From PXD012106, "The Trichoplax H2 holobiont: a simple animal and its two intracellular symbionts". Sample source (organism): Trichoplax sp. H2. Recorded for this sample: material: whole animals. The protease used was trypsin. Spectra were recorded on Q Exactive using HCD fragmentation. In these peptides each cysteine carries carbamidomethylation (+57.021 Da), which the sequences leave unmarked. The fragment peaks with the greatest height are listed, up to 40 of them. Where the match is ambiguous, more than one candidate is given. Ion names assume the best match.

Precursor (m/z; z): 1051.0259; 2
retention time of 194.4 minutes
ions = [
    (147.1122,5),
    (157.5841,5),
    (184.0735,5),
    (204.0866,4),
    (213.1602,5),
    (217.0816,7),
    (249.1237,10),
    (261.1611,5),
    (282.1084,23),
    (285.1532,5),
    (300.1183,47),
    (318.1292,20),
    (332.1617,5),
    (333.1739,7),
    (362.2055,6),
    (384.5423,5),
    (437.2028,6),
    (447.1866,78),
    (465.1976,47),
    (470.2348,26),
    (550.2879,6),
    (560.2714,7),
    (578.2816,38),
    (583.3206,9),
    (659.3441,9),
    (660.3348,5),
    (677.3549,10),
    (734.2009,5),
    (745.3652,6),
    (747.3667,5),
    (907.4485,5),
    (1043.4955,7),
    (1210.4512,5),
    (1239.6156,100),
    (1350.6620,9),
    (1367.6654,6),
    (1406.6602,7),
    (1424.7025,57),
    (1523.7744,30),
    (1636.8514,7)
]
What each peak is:
147.1122 y1 +K
333.1739 y3 +GE
470.2348 y4 +H
583.3206 y5 +L
1043.4955 y9
1239.6156 y11 +PV
1367.6654 y12 +Q
1424.7025 y13 +G
1523.7744 y14 +V
1636.8514 y15 +I
217.0816 b2 +DT
318.1292 b3 +T
465.1976 b4 +F
578.2816 b5 +I
677.3549 b6 +V
1350.6620 y12-NH3
300.1183 b3-H2O
447.1866 b4-H2O
560.2714 b5-H2O
659.3441 b6-H2O
437.2028 a4
550.2879 a5
213.1602 int. IV
249.1237 int. TF
261.1611 int. FI
285.1532 int. VGQ
362.2055 int. TFI
Candidate peptides:
1. DTTFIVGQPVEETTLHGEK (0.99)
Calculated monoisotopic mass: 2100.0375 Da
Precursor error: -0.1 ppm
Measured neutral mass: 2100.037 Da
Residues the ladder does not order: D1-T2, P9-V10, E11-T14, G17-E18